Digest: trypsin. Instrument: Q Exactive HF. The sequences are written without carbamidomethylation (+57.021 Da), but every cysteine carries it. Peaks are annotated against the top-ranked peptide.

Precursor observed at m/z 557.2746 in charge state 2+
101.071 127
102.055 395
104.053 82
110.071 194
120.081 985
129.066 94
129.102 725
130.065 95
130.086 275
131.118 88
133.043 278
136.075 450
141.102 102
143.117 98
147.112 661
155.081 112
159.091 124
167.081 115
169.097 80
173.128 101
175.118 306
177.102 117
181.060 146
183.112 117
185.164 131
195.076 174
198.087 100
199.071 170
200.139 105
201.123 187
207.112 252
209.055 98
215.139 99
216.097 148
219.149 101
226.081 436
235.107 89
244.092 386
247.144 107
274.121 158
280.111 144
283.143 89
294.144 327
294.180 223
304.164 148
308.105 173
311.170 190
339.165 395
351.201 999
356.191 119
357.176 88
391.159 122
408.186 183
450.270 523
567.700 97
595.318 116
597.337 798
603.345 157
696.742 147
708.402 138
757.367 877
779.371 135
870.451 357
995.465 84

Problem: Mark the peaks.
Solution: [(351.201, "y3"), (120.081, "Imm-F"), (757.367, "y6"), (597.337, "y5"), (129.102, "y1-H2O"), (147.112, "y1"), (450.270, "y4"), (226.081, "b2-H2O"), (102.055, "a1"), (339.165, "b3-H2O"), (244.092, "b2"), (870.451, "y7"), (133.043, "Imm-C(cam)"), (130.086, "y1-NH3"), (294.180, "y2"), (308.105, "internal CF"), (274.121, "internal LC"), (304.164, "internal FVG"), (216.097, "a2"), (280.111, "internal CF-CO"), (247.144, "internal FV"), (219.149, "internal FV-CO"), (357.176, "b3")]

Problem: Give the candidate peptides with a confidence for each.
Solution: ENLCFVGFK
Estimated confidence: 99%

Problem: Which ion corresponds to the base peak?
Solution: Peak at m/z 351.201, assigned y3: the last 3 residues (GFK), charge 1+.